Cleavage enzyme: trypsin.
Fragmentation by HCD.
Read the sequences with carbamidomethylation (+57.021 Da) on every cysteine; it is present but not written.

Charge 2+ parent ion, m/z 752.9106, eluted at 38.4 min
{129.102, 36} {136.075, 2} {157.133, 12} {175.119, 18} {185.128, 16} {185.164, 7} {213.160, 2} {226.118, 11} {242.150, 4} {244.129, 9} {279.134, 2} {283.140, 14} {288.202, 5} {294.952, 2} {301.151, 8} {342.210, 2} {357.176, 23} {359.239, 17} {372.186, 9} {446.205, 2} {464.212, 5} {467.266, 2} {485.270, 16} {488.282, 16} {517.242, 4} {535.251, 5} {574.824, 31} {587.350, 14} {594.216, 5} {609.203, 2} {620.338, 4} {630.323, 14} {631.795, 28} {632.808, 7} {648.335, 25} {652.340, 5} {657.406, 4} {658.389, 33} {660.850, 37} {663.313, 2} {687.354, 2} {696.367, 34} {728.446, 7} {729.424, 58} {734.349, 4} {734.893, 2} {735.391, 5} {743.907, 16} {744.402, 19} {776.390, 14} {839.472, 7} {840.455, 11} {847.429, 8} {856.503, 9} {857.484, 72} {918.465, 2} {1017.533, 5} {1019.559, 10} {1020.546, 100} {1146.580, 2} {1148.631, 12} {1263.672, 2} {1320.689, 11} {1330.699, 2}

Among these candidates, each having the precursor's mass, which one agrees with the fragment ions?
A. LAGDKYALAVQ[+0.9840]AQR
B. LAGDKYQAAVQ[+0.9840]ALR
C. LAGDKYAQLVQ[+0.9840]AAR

B.

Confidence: confident, 99%
Assigned peaks: {"136.075": "Imm-Y", "157.133": "a2", "175.119": "y1", "185.128": "b2", "242.150": "b3", "244.129": "internal-DK", "288.202": "y2", "301.151": "internal-GDK", "342.210": "y3-NH3", "357.176": "b4", "359.239": "y3", "372.186": "internal-AGDK", "464.212": "internal-GDKY", "467.266": "b5-H2O", "485.270": "b5", "488.282": "y4", "535.251": "internal-DKYQ", "574.824": "y10^2", "587.350": "y5", "620.338": "a6", "630.323": "b6-H2O", "648.335": "b6", "652.340": "y12-NH3^2", "658.389": "y6", "660.850": "y12^2", "696.367": "y13^2", "729.424": "y7", "743.907": "precursor-H2O^2", "744.402": "precursor-NH3^2", "776.390": "b7", "840.455": "y8-NH3", "847.429": "b8", "857.484": "y8", "918.465": "b9", "1017.533": "b10", "1020.546": "y9", "1146.580": "b11", "1148.631": "y10", "1263.672": "y11", "1320.689": "y12", "1330.699": "b13"}